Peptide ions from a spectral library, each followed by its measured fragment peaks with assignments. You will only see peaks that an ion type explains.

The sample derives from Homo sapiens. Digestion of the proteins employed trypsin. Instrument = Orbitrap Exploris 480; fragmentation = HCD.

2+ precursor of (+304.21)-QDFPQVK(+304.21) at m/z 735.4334
    120.081|7 <F immonium>
    226.118|14 <int PQ>
    305.214|31 <cleaved tag>
    325.187|8 <int PQV>
    405.278|10 <a1>
    433.273|30 <b1>
    451.320|52 <y1>
    548.300|100 <b2>
    550.388|26 <y2>
    661.419|5 <y3-NH3>
    667.373|26 <a3>
    678.448|7 <y3>
    695.368|46 <b3>
    775.499|72 <y4>
    792.422|7 <b4>
    892.486|9 <a5>
    920.480|22 <b5>
    922.568|21 <y5>
    1019.548|11 <b6>
    1037.596|8 <y6>
Est. probability: 99%